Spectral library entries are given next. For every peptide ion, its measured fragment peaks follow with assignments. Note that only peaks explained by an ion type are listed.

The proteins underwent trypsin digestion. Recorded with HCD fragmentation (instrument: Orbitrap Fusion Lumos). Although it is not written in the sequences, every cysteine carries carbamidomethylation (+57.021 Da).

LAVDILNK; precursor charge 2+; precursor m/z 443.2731
(772.456, 62) = y7
(701.418, 100) = y6
(602.350, 38) = y5
(487.325, 28) = y4
(374.238, 36) = y3
(261.155, 36) = y2
(185.128, 53) = b2
(157.133, 98) = a2
(147.113, 35) = y1
(130.086, 22) = y1-NH3
(129.102, 72) = y1-H2O
How sure: confident